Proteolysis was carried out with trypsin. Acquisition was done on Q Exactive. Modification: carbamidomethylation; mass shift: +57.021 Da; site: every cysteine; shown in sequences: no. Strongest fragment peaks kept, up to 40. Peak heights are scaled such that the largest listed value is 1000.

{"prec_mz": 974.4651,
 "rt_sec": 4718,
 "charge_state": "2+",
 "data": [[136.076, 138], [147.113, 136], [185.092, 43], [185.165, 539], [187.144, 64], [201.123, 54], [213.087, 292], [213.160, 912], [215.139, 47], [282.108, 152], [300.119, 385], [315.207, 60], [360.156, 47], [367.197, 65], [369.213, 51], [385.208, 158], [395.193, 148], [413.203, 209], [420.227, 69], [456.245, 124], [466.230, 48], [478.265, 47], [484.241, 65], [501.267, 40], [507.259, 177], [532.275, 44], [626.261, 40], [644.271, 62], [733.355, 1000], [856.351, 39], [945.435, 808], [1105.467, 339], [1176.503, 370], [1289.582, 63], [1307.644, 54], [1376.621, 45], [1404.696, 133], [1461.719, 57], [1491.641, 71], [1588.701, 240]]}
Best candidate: VLFPDSIACPDPESCLK
Posterior probability: 99%
Lower-ranked matches: none in contention
Mods: only the fixed ones; Chemical formula: C85H134N20O28S2; Monoisotopic mass: 1946.9118 Da; Cleavages seen: 12 of 16; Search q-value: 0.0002; Residues whose order the peaks leave open: V1-L2, P10-D11, P12-E13, C15-L16
Peak annotations: 147.113 (y1) | 185.092 (internal PD-CO) | 185.165 (a2) | 201.123 (internal SI) | 213.087 (internal PD) | 213.160 (b2) | 282.108 (internal PDS-H2O) | 300.119 (internal PDS) | 360.156 (internal FPD) | 413.203 (internal PDSI) | 420.227 (y3) | 484.241 (internal PDSIA) | 507.259 (y4) | 644.271 (internal PDSIAC) | 733.355 (y6) | 945.435 (y8) | 1105.467 (y9) | 1176.503 (y10) | 1289.582 (y11) | 1376.621 (y12) | 1491.641 (y13) | 1588.701 (y14)